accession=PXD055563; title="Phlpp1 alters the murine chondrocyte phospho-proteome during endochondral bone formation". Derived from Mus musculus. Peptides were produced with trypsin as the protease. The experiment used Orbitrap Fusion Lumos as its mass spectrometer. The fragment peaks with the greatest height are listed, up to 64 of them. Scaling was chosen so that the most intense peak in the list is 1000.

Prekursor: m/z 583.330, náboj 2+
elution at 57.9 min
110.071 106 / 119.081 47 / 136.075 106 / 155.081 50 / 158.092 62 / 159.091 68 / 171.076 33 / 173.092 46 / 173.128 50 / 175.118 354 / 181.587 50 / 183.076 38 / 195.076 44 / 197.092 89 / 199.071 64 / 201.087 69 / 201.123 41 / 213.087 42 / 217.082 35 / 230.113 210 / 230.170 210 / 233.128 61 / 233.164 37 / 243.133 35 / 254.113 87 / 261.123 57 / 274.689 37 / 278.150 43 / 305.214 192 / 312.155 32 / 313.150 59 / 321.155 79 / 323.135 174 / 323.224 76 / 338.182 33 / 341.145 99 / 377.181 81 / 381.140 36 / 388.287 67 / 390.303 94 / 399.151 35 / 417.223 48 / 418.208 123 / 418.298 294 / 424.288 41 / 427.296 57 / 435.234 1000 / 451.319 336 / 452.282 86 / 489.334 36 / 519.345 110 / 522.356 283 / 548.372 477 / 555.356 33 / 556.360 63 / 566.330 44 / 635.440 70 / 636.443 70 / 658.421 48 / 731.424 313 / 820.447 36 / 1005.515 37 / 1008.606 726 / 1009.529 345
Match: (+304.21)-LTPDPYR
Confidence in the match: 0.95
Modifications: a TMTpro tag on the N-terminus
Formula: C47[13C]7H85N11[15N]2O15
Matched intensity: 36%
Bonds covered: 5 of 6
Source protein: Protein SON (Son, Q9QX47)
Observed mass: 1164.645 Da
Order taken from the database: P3-D4
Ions assigned:
y3: 435.234
y1: 175.118
b4: 731.424
b1: 418.298
cleaved tag: 305.214
y3-17: 418.208
b2: 519.345
imm. Y: 136.075
a1: 390.303
y2-17: 321.155
y1-17: 158.092
y3-18: 417.223
y2: 338.182